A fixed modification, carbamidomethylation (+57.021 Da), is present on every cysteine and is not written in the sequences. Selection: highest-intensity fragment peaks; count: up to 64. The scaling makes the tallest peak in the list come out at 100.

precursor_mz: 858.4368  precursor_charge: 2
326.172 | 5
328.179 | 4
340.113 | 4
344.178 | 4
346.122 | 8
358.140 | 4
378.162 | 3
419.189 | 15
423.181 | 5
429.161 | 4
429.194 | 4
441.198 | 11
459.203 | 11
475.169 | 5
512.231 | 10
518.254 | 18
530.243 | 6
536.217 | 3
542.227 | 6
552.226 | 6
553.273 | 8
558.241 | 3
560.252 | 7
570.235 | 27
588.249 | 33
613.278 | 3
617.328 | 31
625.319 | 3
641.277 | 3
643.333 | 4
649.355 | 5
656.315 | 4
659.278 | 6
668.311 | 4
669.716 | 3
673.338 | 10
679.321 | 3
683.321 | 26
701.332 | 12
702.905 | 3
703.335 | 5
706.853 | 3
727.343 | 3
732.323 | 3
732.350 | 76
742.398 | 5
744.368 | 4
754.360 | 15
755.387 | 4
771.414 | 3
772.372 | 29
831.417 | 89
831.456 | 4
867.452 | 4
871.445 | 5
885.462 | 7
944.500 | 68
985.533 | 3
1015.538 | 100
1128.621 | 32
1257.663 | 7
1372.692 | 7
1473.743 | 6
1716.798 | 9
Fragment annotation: 419.189: y3 | 518.254: y4 | 617.328: y5 | 732.350: y6 | 831.417: y7 | 944.500: y8 | 1015.538: y9 | 1128.621: y10 | 1257.663: y11 | 1372.692: y12 | 1473.743: y13 | 344.178: b3 | 459.203: b4 | 588.249: b5 | 701.332: b6 | 772.372: b7 | 326.172: b3-H2O | 441.198: b4-H2O | 570.235: b5-H2O | 683.321: b6-H2O | 754.360: b7-H2O | 560.252: a5 | 673.338: a6 | 346.122: internal TDE | 429.194: internal DELA
Rank 1: ELTDELALVDVVEDR
Assignment confidence: near certain, 99%
Modified residues: none
Formula: C73H122N18O29
Matched intensity: 79%
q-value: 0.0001
Observed mass: 1714.859 Da
Stretches of unproven order: E1-L2, E13-R15

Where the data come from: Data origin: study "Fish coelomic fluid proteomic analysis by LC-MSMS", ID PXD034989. Proteins were subjected to digestion with trypsin. Acquisition was done on timsTOF Pro.